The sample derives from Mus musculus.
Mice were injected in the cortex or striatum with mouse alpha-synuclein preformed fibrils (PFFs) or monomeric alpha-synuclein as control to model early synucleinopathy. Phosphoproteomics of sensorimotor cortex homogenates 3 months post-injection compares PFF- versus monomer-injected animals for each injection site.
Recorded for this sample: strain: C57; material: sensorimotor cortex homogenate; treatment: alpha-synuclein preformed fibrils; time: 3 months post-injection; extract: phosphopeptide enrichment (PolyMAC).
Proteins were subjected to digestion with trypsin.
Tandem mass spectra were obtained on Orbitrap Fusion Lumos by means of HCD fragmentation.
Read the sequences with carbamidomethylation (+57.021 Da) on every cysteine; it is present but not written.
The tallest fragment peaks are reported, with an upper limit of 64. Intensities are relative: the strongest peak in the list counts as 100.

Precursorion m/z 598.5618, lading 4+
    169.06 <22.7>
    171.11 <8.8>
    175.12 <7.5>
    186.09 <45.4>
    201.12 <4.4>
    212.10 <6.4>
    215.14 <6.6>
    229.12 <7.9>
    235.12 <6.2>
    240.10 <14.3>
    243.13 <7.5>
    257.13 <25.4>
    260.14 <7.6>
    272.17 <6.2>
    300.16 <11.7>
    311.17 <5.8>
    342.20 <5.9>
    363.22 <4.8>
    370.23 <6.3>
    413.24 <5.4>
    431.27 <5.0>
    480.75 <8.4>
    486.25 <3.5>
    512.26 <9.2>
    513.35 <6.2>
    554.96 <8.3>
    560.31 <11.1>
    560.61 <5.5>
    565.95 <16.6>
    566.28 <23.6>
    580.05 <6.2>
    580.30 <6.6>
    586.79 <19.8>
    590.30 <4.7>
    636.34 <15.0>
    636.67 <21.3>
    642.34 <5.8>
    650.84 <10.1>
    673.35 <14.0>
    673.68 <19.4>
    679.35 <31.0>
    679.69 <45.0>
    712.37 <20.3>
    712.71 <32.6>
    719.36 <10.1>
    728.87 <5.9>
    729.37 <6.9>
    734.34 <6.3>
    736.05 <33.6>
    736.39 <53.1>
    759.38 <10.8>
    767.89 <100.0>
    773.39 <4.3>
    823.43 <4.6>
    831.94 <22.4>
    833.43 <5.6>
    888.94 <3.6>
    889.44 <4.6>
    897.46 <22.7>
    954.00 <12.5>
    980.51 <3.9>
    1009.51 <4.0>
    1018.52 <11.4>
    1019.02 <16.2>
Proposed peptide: GQAVELMKPHKPDREDEKQR (99%)
Mods: none | Elemental formula: C100H167N33O33S | Calculated mass: 2390.2125 Da | Mass error: +2.3 ppm | Matched intensity: 80% | Bonds covered: 13 of 19 | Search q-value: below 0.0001 | From protein: Protein phosphatase 1E (Ppm1e, Q80TL0) | Protein positions: 355-374 | Taxon: Mus musculus | Precursor neutral mass: 2390.218 Da | Order taken from the database: G1-Q2, P12-D13, R14-E17, K18-Q19
Annotated peaks:
| m/z | ion |
|---|---|
| 767.89 | y12^2 |
| 736.39 | y18^3 M+1 |
| 186.09 | b2 |
| 679.69 | y16^3 M+1 |
| 736.05 | y18^3 |
| 712.71 | y17^3 M+1 |
| 679.35 | y16^3 |
| 257.13 | b3 |
| 897.46 | y14^2 |
| 169.06 | b2-NH3 |
| 831.94 | y13^2 |
| 636.67 | y15^3 M+1 |
| 712.37 | y17^3 |
| 586.79 | y9^2 |
| 1019.02 | y16^2 M+1 |
| 636.34 | y15^3 |
| 240.10 | b3-NH3 |
| 954.00 | y15^2 |
| 300.16 | AVE internal |
| 1018.52 | y16^2 |
| 759.38 | y12-NH3^2 |
| 650.84 | y10^2 |
| 719.36 | y11^2 |
| 512.26 | y12^3 |
| 171.11 | AV internal |
| 480.75 | y7^2 |
| 554.96 | y13^3 |
| 229.12 | VE internal |
| 260.14 | MK internal |
| 175.12 | y1 |
| 243.13 | EL internal |
| 215.14 | EL-CO internal |
| 235.12 | PH internal |
| 342.20 | VEL internal |
| 413.24 | AVEL internal |
| 431.27 | y3 |
| 363.22 | KPH internal |
| 889.44 | y14-NH3^2 M+1 |
| 823.43 | y13-NH3^2 |
| 201.12 | VE-CO internal |
| 1009.51 | y16-H2O^2 |
| 888.94 | y14-NH3^2 |